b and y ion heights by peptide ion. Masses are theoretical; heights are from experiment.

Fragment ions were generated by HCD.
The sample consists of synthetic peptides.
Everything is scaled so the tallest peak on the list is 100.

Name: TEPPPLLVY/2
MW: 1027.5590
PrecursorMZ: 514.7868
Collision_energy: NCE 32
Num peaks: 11
182.081 96 y1
231.098 23 b2
281.150 35 y2
328.150 3 b3
425.203 5 b4
522.256 5 b5
635.340 61 b6
701.423 8 y6
748.424 100 b7
798.476 21 y7
847.492 14 b8

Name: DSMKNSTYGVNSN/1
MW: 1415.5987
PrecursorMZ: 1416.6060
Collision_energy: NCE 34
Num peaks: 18
203.066 8 b2
220.093 6 y2
334.136 25 y3
433.204 4 y4
462.202 27 b4
490.226 19 y5
576.245 100 b5
653.289 27 y6
663.277 50 b6
754.337 10 y7
764.324 35 b7
841.369 8 y8
927.388 23 b8
984.409 16 b9
1083.478 42 b10
1197.521 17 b11
1214.547 4 y11
1284.552 9 b12

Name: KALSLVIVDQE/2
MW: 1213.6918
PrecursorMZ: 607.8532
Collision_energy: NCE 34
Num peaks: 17
148.060 42 y1
200.139 3 b2
276.119 30 y2
306.708 2 b6(2+)
313.223 18 b3
363.250 6 b7(2+)
391.146 26 y3
400.255 8 b4
412.784 3 b8(2+)
490.214 9 y4
513.340 30 b5
603.298 6 y5
612.408 100 b6
725.492 92 b7
824.560 35 b8
939.587 18 b9
1067.646 4 b10

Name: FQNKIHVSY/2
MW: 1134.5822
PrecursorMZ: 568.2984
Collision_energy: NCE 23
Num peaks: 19
182.081 26 y1
269.113 45 y2
276.134 40 b2
368.182 10 y3
384.711 22 b6(2+)
390.177 4 b3
430.735 3 y7(2+)
434.245 78 b7(2+)
477.761 100 b8(2+)
494.764 14 y8(2+)
505.241 15 y4
518.272 5 b4
618.325 6 y5
631.356 9 b5
746.420 4 y6
768.415 16 b6
860.462 29 y7
867.484 18 b7
988.521 1 y8

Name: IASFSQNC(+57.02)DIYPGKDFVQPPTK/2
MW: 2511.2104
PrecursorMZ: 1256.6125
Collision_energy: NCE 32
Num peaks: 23
185.128 3 b2
248.160 2 y2
272.160 3 b3
345.213 13 y3
442.266 100 y4
570.325 7 y5
634.320 2 b6
669.393 3 y6
748.362 2 b7
816.461 9 y7
931.488 4 y8
939.956 2 y16(2+)
1023.420 9 b9
1047.502 6 y18(2+)
1116.605 3 y10
1136.504 4 b10
1164.552 4 y20(2+)
1213.658 45 y11
1299.567 3 b11
1376.721 17 y12
1489.805 4 y13
1764.863 2 y15
1878.906 2 y16

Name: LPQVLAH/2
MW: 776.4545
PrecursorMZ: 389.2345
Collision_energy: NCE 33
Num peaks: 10
156.077 100 y1
211.144 3 b2
227.114 25 y2
332.692 37 y6(2+)
339.203 2 b3
340.198 19 y3
438.271 7 b4
439.266 19 y4
567.325 10 y5
664.378 6 y6

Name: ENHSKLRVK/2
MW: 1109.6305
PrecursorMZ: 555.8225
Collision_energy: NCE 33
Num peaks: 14
147.113 12 y1
246.181 5 y2
381.152 27 b3
402.282 14 y3
433.236 16 b7(2+)
434.280 77 y7(2+)
468.184 5 b4
482.770 35 b8(2+)
491.301 21 y8(2+)
515.366 30 y4
643.461 42 y5
730.493 100 y6
865.464 3 b7
867.552 19 y7